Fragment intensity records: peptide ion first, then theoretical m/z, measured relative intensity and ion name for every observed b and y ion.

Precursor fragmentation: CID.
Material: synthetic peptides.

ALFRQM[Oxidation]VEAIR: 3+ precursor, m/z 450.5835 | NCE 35
175.119 (0.06) = y1
180.124 (0.01) = y3++
185.128 (0.72) = b2
244.645 (0.06) = y4++
244.653 (0.06) = b4++
288.203 (0.06) = y2
294.179 (0.07) = y5++
308.682 (0.03) = b5++
332.197 (0.05) = b3
359.240 (0.40) = y3
367.697 (0.13) = y6++
382.200 (0.35) = b6++
431.726 (0.72) = y7++
431.734 (0.72) = b7++
488.283 (1.00) = y4
488.298 (1.00) = b4
509.777 (0.59) = y8++
531.774 (0.07) = b9++
587.351 (0.31) = y5
588.316 (0.13) = b10++
616.357 (0.05) = b5
639.853 (0.19) = y10++
734.387 (0.04) = y6
763.392 (0.09) = b6
862.445 (0.05) = y7
862.460 (0.05) = b7
991.503 (0.01) = b8
1018.546 (0.01) = y8
1062.540 (0.01) = b9

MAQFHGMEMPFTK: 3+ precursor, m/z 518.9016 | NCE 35
147.113 (0.01) = y1
198.118 (0.01) = y3++
203.085 (0.05) = b2
246.644 (0.01) = y4++
248.160 (0.01) = y2
308.139 (0.01) = b5++
312.165 (0.01) = y5++
331.143 (0.02) = b3
336.650 (0.01) = b6++
395.229 (0.01) = y3
402.170 (0.01) = b7++
442.206 (0.01) = y7++
466.691 (0.03) = b8++
470.717 (0.02) = y8++
478.212 (0.01) = b4
492.282 (0.08) = y4
532.212 (0.02) = b9++
539.246 (0.03) = y9++
580.738 (0.01) = b10++
612.781 (0.14) = y10++
615.271 (0.06) = b5
623.322 (0.04) = y5
672.292 (0.01) = b6
676.810 (0.45) = y11++
704.796 (0.01) = b12++
712.328 (1.00) = y12++
752.365 (0.04) = y6
803.333 (0.01) = b7
883.405 (0.01) = y7
932.375 (0.01) = b8
940.427 (0.03) = y8
1063.416 (0.01) = b9
1077.486 (0.01) = y9
1224.554 (0.01) = y10
1307.537 (0.01) = b11

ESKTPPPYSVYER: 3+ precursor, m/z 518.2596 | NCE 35
152.584 (0.01) = y2++
173.092 (0.01) = b3++
175.119 (0.04) = y1
217.082 (0.01) = b2
223.616 (0.01) = b4++
234.116 (0.02) = y3++
272.142 (0.01) = b5++
283.650 (0.07) = y4++
304.162 (0.10) = y2
320.669 (0.03) = b6++
327.166 (0.23) = y5++
345.177 (0.01) = b3
369.195 (0.06) = b7++
408.698 (0.04) = y6++
446.225 (0.04) = b4
450.727 (0.09) = b8++
457.224 (0.09) = y7++
467.225 (1.00) = y3
543.777 (0.06) = b10++
554.277 (0.16) = y9++
566.293 (0.25) = y4
625.309 (0.06) = b11++
640.330 (0.02) = b6
653.325 (0.73) = y5
668.848 (0.06) = y11++
689.830 (0.04) = b12++
712.364 (0.02) = y12++
737.383 (0.01) = b7
816.389 (0.19) = y6
900.446 (0.03) = b8
913.441 (0.14) = y7
987.478 (0.01) = b9
1010.494 (0.01) = y8
1086.547 (0.01) = b10
1249.610 (0.01) = b11

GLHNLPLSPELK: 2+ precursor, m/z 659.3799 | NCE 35
260.197 (0.07) = y2
308.172 (0.10) = b3
316.679 (0.01) = b6++
373.221 (0.01) = b7++
389.239 (0.01) = y3
422.215 (0.12) = b4
465.264 (0.01) = b9++
486.292 (0.16) = y4
529.785 (0.02) = b10++
535.299 (0.60) = b5
573.324 (0.08) = y5
574.327 (0.75) = y10++
586.327 (0.02) = b11++
630.869 (0.26) = y11++
686.408 (0.02) = y6
745.436 (0.05) = b7
783.461 (1.00) = y7
832.468 (0.11) = b8
896.545 (0.21) = y8
929.520 (0.01) = b9
1010.588 (0.36) = y9
1058.563 (0.12) = b10
1147.647 (0.01) = y10
1171.647 (0.07) = b11

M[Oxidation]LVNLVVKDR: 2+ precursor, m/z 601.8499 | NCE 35
175.119 (0.10) = y1
261.127 (0.23) = b2
290.146 (0.14) = y2
360.195 (0.45) = b3
365.235 (0.01) = y6++
418.241 (0.31) = y3
422.256 (0.04) = y7++
457.281 (0.02) = b8++
471.790 (0.38) = y8++
474.238 (0.08) = b4
514.794 (0.01) = b9++
517.309 (0.54) = y4
528.332 (0.06) = y9++
587.322 (0.26) = b5
616.378 (0.54) = y5
686.391 (0.14) = b6
729.462 (0.24) = y6
785.459 (0.10) = b7
843.505 (1.00) = y7
913.554 (0.02) = b8
942.573 (0.53) = y8
1028.581 (0.27) = b9
1055.657 (0.04) = y9

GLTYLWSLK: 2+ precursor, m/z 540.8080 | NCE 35
171.113 (0.11) = b2
260.197 (0.05) = y2
267.158 (0.01) = y4++
272.160 (0.22) = b3
347.229 (0.50) = y3
405.231 (0.03) = y6++
435.224 (0.09) = b4
455.755 (0.99) = y7++
512.297 (0.05) = y8++
533.308 (0.74) = y4
548.308 (0.10) = b5
646.392 (0.42) = y5
734.387 (0.40) = b6
809.456 (0.58) = y6
821.419 (0.07) = b7
910.503 (1.00) = y7
934.503 (0.12) = b8

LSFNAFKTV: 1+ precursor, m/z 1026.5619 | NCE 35
347.229 (0.06) = y3
348.192 (0.01) = b3
462.235 (0.03) = b4
494.297 (0.08) = y4
533.272 (0.12) = b5
565.334 (0.04) = y5
679.377 (0.06) = y6
680.340 (0.32) = b6
808.435 (0.31) = b7
826.446 (0.09) = y7
909.483 (1.00) = b8
913.478 (0.04) = y8

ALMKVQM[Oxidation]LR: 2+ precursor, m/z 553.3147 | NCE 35
175.119 (0.16) = y1
185.128 (0.20) = b2
272.170 (0.06) = b5++
282.152 (0.03) = y4++
288.203 (0.11) = y2
316.169 (0.08) = b3
336.199 (0.04) = b6++
395.734 (0.40) = y6++
435.238 (0.16) = y3
444.264 (0.24) = b4
461.254 (1.00) = y7++
466.259 (0.22) = b8++
517.796 (0.50) = y8++
563.297 (0.45) = y4
662.365 (0.75) = y5
671.391 (0.13) = b6
790.460 (0.25) = y6
818.426 (0.06) = b7
921.501 (0.25) = y7
931.510 (0.17) = b8
1034.585 (0.01) = y8

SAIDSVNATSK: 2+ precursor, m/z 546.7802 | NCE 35
159.076 (0.04) = b2
234.145 (0.07) = y2
272.160 (0.19) = b3
310.174 (0.01) = y6++
335.193 (0.12) = y3
387.187 (0.17) = b4
406.230 (0.09) = y4
411.204 (0.01) = y8++
467.746 (1.00) = y9++
474.219 (0.11) = b5
503.264 (0.04) = y10++
520.273 (0.32) = y5
573.288 (0.09) = b6
619.341 (0.21) = y6
687.331 (0.05) = b7
706.373 (0.32) = y7
758.368 (0.07) = b8
821.400 (0.91) = y8
859.416 (0.08) = b9
934.484 (0.34) = y9
946.448 (0.02) = b10
1005.521 (0.01) = y10

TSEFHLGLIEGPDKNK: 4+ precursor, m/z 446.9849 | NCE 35
130.422 (0.01) = y3+++
131.081 (0.01) = y2++
147.113 (0.01) = y1
189.087 (0.08) = b2
195.129 (0.01) = y3++
201.115 (0.01) = y5+++
220.122 (0.01) = y6+++
261.156 (0.01) = y2
263.136 (0.01) = y7+++
301.169 (0.05) = y5++
301.632 (0.05) = b5++
318.130 (0.01) = b3
329.680 (0.30) = y6++
338.526 (0.01) = y9+++
357.533 (0.01) = y10+++
358.174 (0.02) = b6++
386.685 (0.01) = b7++
389.251 (0.02) = y3
394.201 (0.03) = y7++
395.228 (0.09) = y11+++
440.914 (0.05) = y12+++
450.743 (0.02) = y8++
465.198 (0.01) = b4
499.769 (0.03) = b9++
504.278 (0.02) = y4
507.285 (0.04) = y9++
508.928 (0.01) = b14+++
532.951 (1.00) = y14+++
535.796 (0.20) = y10++
546.942 (0.04) = b15+++
564.290 (0.07) = b10++
592.338 (0.07) = y11++
592.801 (0.07) = b11++
601.330 (0.02) = y5
602.257 (0.03) = b5
641.327 (0.02) = b12++
658.352 (0.03) = y6
660.867 (0.04) = y12++
698.841 (0.01) = b13++
715.341 (0.01) = b6
734.401 (0.06) = y13++
762.888 (0.01) = b14++
772.362 (0.01) = b7
787.394 (0.02) = y7
798.923 (0.01) = y14++
842.439 (0.01) = y15++
885.446 (0.02) = b8
900.479 (0.01) = y8
998.531 (0.01) = b9
1070.584 (0.01) = y10
1127.573 (0.01) = b10
1183.668 (0.01) = y11
1184.595 (0.01) = b11

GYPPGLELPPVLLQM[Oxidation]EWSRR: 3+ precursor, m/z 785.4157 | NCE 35
221.092 (0.01) = b2
302.669 (0.01) = y4++
318.145 (0.04) = b3
331.220 (0.01) = y2
367.191 (0.01) = y5++
415.198 (0.02) = b4
418.252 (0.01) = y3
440.708 (0.01) = y6++
472.219 (0.07) = b5
561.280 (0.01) = y8++
585.303 (0.08) = b6
604.331 (0.02) = y4
667.356 (0.03) = y10++
714.346 (0.22) = b7
715.882 (0.01) = y11++
764.409 (0.09) = y12++
820.951 (0.15) = y13++
827.430 (0.04) = b8
880.409 (0.01) = y6
885.472 (0.23) = y14++
924.483 (0.01) = b9
970.525 (0.14) = y16++
1008.468 (0.01) = y7
1019.051 (1.00) = y17++
1021.535 (0.02) = b10
1067.578 (0.26) = y18++
1090.564 (0.01) = b19++
1120.604 (0.01) = b11
1234.636 (0.01) = y9

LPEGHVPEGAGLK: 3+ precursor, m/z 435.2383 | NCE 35
130.602 (0.01) = y2++
147.113 (0.01) = y1
159.113 (0.01) = y3++
194.631 (0.01) = y4++
211.144 (0.05) = b2
260.197 (0.01) = y2
336.190 (0.01) = y7++
340.187 (0.01) = b3
365.698 (0.01) = b7++
388.255 (0.01) = y4
397.208 (0.02) = b4
445.277 (0.06) = y5
454.253 (0.02) = y9++
458.730 (0.01) = b9++
494.248 (0.01) = b10++
522.759 (0.01) = b11++
534.267 (0.29) = b5
547.285 (0.27) = y11++
574.320 (0.04) = y6
579.301 (0.01) = b12++
595.812 (1.00) = y12++
633.336 (0.30) = b6
671.372 (0.48) = y7
730.388 (0.01) = b7
770.441 (0.02) = y8
859.431 (0.01) = b8
907.500 (0.01) = y9
916.452 (0.01) = b9
964.521 (0.01) = y10
987.489 (0.01) = b10
1044.511 (0.01) = b11
1093.564 (0.01) = y11

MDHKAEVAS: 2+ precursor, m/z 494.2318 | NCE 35
177.087 (0.04) = y2
247.075 (0.02) = b2
256.618 (0.01) = b4++
276.155 (0.01) = y3
292.136 (0.01) = b5++
302.669 (0.01) = y6++
356.658 (0.01) = b6++
371.198 (0.43) = y7++
384.134 (0.04) = b3
405.198 (0.01) = y4
406.192 (0.18) = b7++
428.712 (0.06) = y8++
441.711 (1.00) = b8++
476.235 (0.18) = y5
512.229 (0.02) = b4
583.266 (0.02) = b5
604.330 (0.07) = y6
712.308 (0.08) = b6
741.389 (0.08) = y7
811.377 (0.12) = b7
856.416 (0.04) = y8
882.414 (0.04) = b8